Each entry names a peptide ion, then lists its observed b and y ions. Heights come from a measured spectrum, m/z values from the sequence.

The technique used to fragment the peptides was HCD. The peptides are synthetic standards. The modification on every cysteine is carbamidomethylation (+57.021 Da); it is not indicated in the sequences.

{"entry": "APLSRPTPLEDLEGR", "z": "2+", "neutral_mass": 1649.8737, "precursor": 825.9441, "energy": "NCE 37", "peak_list": [[169.097, 32, "b2"], [175.119, 30, "y1"], [232.140, 86, "y2"], [282.181, 13, "b3"], [361.183, 4, "y3"], [369.213, 6, "b4"], [464.740, 3, "y8²⁺"], [474.267, 100, "y4"], [525.314, 36, "b5"], [531.801, 3, "b10²⁺"], [589.294, 35, "y5"], [622.367, 3, "b6"], [641.841, 4, "y11²⁺"], [685.357, 6, "y12²⁺"], [723.415, 9, "b7"], [741.899, 4, "y13²⁺"], [790.426, 4, "y14²⁺"], [831.421, 3, "y7"], [928.473, 27, "y8"], [933.552, 6, "b9"], [1029.521, 6, "y9"], [1062.594, 17, "b10"], [1126.574, 99, "y10"], [1177.621, 82, "b11"], [1290.705, 6, "b12"], [1419.748, 19, "b13"], [1476.769, 6, "b14"]]}

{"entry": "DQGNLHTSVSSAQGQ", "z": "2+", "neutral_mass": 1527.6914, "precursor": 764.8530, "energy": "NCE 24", "peak_list": [[147.076, 45, "y1"], [204.098, 100, "y2"], [244.093, 17, "b2"], [301.114, 4, "b3"], [332.156, 50, "y3"], [403.194, 20, "y4"], [415.157, 4, "b4"], [476.728, 1, "b9²⁺"], [490.226, 18, "y5"], [520.244, 2, "b10²⁺"], [528.241, 7, "b5"], [563.760, 8, "b11²⁺"], [577.258, 37, "y6"], [599.278, 16, "b12²⁺"], [643.310, 7, "y13²⁺"], [663.308, 49, "b13²⁺"], [665.300, 13, "b6"], [676.326, 7, "y7"], [691.818, 42, "b14²⁺"], [707.339, 3, "y14²⁺"], [763.358, 3, "y8"], [766.348, 12, "b7"], [853.380, 12, "b8"], [864.406, 3, "y9"], [952.448, 52, "b9"], [1001.465, 7, "y10"], [1039.480, 28, "b10"], [1114.549, 3, "y11"], [1126.512, 17, "b11"], [1197.549, 41, "b12"], [1228.592, 2, "y12"], [1285.613, 8, "y13"], [1325.608, 49, "b13"], [1382.630, 17, "b14"]]}

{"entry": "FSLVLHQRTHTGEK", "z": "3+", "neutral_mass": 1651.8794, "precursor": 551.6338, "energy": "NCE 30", "peak_list": [[147.113, 7, "y1"], [235.108, 23, "b2"], [276.155, 1, "y2"], [286.145, 1, "y5²⁺"], [333.177, 6, "y3"], [348.192, 7, "b3"], [414.720, 1, "y7²⁺"], [434.225, 8, "y4"], [447.260, 3, "b4"], [478.749, 9, "y8²⁺"], [491.285, 1, "b8²⁺"], [547.279, 41, "y9²⁺"], [560.344, 1, "b5"], [571.283, 3, "y5"], [603.821, 72, "y10²⁺"], [610.338, 1, "b10²⁺"], [653.355, 73, "y11²⁺"], [660.862, 1, "b11²⁺"], [672.331, 2, "y6"], [689.373, 7, "b12²⁺"], [697.403, 1, "b6"], [709.897, 98, "y12²⁺"], [753.413, 100, "y13²⁺"], [825.462, 1, "b7"], [828.432, 3, "y7"], [956.491, 5, "y8"], [1093.550, 3, "y9"], [1206.634, 2, "y10"]]}

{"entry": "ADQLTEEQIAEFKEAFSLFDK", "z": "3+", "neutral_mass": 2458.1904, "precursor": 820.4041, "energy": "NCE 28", "peak_list": [[147.113, 5, "y1"], [187.071, 15, "b2"], [262.140, 5, "y2"], [315.130, 58, "b3"], [409.208, 5, "y3"], [414.219, 2, "y7²⁺"], [428.214, 13, "b4"], [522.292, 2, "y4"], [529.262, 5, "b5"], [542.787, 2, "y9²⁺"], [609.324, 6, "y5"], [616.322, 6, "y10²⁺"], [680.843, 4, "y11²⁺"], [716.361, 10, "y12²⁺"], [752.370, 22, "b13²⁺"], [756.393, 4, "y6"], [772.903, 8, "y13²⁺"], [827.430, 5, "y7"], [836.933, 12, "y14²⁺"], [901.454, 23, "y15²⁺"], [956.472, 7, "y8"], [965.975, 35, "y16²⁺"], [1016.499, 100, "y17²⁺"], [1073.041, 35, "y18²⁺"], [1084.567, 3, "y9"], [1137.070, 5, "y19²⁺"], [1231.636, 6, "y10"], [1431.715, 8, "y12"]]}

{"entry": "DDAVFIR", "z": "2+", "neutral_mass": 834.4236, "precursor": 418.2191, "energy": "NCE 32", "peak_list": [[175.119, 33, "y1"], [231.061, 71, "b2"], [267.674, 1, "y4²⁺"], [288.203, 13, "y2"], [302.098, 28, "b3"], [401.167, 1, "b4"], [435.271, 100, "y3"], [534.340, 55, "y4"], [605.377, 56, "y5"], [720.404, 4, "y6"]]}

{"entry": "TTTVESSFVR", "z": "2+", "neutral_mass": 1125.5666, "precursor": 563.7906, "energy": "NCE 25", "peak_list": [[175.119, 6, "y1"], [203.103, 38, "b2"], [274.187, 2, "y2"], [304.150, 8, "b3"], [362.685, 1, "y6²⁺"], [403.219, 6, "b4"], [412.219, 3, "y7²⁺"], [421.256, 5, "y3"], [462.743, 16, "y8²⁺"], [508.288, 10, "y4"], [513.267, 7, "y9²⁺"], [532.261, 4, "b5"], [595.320, 37, "y5"], [724.362, 100, "y6"], [823.431, 43, "y7"], [924.479, 88, "y8"], [1025.526, 2, "y9"]]}

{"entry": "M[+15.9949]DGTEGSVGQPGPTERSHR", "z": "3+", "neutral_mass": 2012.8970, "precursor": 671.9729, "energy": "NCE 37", "peak_list": [[175.119, 72, "y1"], [263.070, 52, "b2"], [320.091, 15, "b3"], [399.210, 15, "y3"], [518.768, 78, "y9²⁺"], [611.308, 57, "y11²⁺"], [660.842, 32, "y12²⁺"], [704.358, 26, "y13²⁺"], [732.869, 100, "y14²⁺"], [797.390, 46, "y15²⁺"], [847.914, 21, "y16²⁺"], [876.425, 33, "y17²⁺"], [933.938, 12, "y18²⁺"], [1036.528, 17, "y9"]]}

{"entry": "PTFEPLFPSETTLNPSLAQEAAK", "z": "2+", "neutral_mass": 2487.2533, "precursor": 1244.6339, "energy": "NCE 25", "peak_list": [[147.113, 6, "y1"], [199.108, 7, "b2"], [289.187, 11, "y3"], [346.176, 7, "b3"], [475.219, 76, "b4"], [546.288, 12, "y5"], [572.271, 6, "b5"], [617.325, 17, "y6"], [685.356, 32, "b6"], [832.424, 100, "b7"], [914.494, 43, "y9"], [1028.537, 23, "y10"], [1656.844, 31, "y16"]]}

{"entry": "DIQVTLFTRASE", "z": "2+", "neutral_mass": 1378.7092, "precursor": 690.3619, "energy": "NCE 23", "peak_list": [[148.060, 14, "y1"], [229.118, 23, "b2"], [235.092, 43, "y2"], [306.130, 10, "y3"], [357.177, 99, "b3"], [412.219, 1, "y7²⁺"], [456.245, 44, "b4"], [462.231, 20, "y4"], [512.277, 2, "y9²⁺"], [537.801, 9, "b9²⁺"], [557.293, 26, "b5"], [563.278, 36, "y5"], [573.319, 8, "b10²⁺"], [576.306, 41, "y10²⁺"], [616.835, 9, "b11²⁺"], [632.848, 1, "y11²⁺"], [670.377, 11, "b6"], [710.347, 77, "y6"], [817.445, 10, "b7"], [823.431, 42, "y7"], [918.493, 5, "b8"], [924.479, 100, "y8"], [1023.547, 43, "y9"], [1074.594, 14, "b9"], [1145.631, 20, "b10"], [1151.605, 12, "y10"], [1232.663, 5, "b11"]]}